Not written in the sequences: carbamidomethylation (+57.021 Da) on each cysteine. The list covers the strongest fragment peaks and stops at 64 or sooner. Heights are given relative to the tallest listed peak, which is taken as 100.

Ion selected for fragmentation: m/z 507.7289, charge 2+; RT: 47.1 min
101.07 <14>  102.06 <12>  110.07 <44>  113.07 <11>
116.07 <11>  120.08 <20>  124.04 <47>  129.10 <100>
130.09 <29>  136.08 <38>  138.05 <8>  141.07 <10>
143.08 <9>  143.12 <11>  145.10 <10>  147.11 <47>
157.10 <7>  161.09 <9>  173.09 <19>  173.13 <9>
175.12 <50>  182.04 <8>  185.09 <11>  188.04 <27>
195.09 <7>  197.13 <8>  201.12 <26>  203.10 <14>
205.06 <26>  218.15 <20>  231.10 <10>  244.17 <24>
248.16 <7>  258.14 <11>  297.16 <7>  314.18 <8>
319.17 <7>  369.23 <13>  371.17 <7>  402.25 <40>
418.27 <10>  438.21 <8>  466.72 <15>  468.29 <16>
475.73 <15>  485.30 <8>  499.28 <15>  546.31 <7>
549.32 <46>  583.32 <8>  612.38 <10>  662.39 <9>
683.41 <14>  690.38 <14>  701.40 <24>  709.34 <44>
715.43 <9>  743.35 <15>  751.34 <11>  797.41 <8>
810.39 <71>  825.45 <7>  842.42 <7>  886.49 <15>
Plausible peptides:
#1 GM[Oxidation]TCFGAVR | 0.99
Modified residues: oxidation on M2
Chemical formula: C41H67N13O13S2
Calculated monoisotopic mass: 1013.4423 Da
Share of listed intensity explained: 27%
Bond coverage: 5 of 8
From protein: Uncharacterized protein (DPMN_074710, A0A9D3YKC3)
Position in protein: 201-209
Precursor neutral mass: 1013.443 Da
Order taken from the database: G1-M2, G6-V8
Fragment matches: 810.39 (y7), 175.12 (y1), 549.32 (y5), 709.34 (y6), 402.25 (y4), 205.06 (b2), 120.08 (imm(F)), 475.73 (precursor-64^2+), 141.07 (b2-64)

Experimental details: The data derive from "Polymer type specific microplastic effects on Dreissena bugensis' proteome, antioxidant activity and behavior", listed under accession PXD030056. The sample is from Dreissena rostriformis bugensis. Sample conditions: material: digestive gland. The peptides come from proteins digested with trypsin. Analysis was carried out on Q Exactive HF-X.